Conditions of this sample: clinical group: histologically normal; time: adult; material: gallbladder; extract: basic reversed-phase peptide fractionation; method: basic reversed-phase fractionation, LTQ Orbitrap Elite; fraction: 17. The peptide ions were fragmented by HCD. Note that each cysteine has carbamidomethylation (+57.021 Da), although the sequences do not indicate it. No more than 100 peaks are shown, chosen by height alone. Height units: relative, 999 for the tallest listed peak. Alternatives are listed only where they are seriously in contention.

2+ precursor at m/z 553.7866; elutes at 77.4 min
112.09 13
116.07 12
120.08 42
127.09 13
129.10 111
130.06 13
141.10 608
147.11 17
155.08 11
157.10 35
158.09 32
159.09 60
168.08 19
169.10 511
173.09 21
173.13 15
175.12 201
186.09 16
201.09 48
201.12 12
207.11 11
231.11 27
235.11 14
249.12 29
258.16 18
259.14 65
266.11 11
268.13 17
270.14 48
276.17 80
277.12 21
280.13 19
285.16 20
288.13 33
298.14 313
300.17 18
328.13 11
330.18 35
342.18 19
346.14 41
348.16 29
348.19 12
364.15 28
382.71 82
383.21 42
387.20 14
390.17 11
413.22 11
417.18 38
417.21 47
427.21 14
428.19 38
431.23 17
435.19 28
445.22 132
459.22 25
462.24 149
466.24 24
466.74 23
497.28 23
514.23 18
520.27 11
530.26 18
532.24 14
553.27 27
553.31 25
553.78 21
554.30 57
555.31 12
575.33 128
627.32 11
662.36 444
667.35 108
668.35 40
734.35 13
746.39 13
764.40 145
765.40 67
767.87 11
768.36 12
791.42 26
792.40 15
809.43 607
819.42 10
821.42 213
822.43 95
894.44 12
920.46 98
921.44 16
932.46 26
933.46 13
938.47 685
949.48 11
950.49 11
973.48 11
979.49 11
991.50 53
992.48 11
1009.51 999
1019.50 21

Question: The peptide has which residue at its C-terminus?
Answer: R (arginine).

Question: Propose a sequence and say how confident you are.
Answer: PAEFSIWTR (confidence 0.99)

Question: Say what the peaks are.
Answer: immonium R-NH3 112.09, immonium F 120.08, a2 141.10, y1-NH3 158.09, immonium W 159.09, b2 169.10, int(AE-CO) 173.09, int(SI-CO) 173.13, y1 175.12, int(AE) 201.09, int(SI) 201.12, int(FS-CO) 207.11, int(FS) 235.11, int(EF-CO) 249.12, y2-H2O 258.16, y2-NH3 259.14, a3 270.14, y2 276.17, int(EF) 277.12, b3-H2O 280.13, int(WT) 288.13, b3 298.14, int(IW) 300.17, int(FSI-H2O) 330.18, int(EFS-H2O) 346.14, int(AEF) 348.16, int(FSI) 348.19, int(EFS) 364.15, int(SIW) 387.20, int(AEFS) 435.19, y3-NH3 445.22, y3 462.24, b5-H2O 514.23, b5 532.24, precursor^2+ 553.78, y4 575.33, b6-H2O 627.32, y5 662.36, y6-H2O 791.42, y6-NH3 792.40, y6 809.43, y7-H2O 920.46, y7-NH3 921.44, b8 932.46, b8 isotope 933.46, y7 938.47, y8-H2O 991.50, y8-NH3 992.48, y8 1009.51

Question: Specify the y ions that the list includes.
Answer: y1, y2, y3, y4, y5, y6, y7 and y8.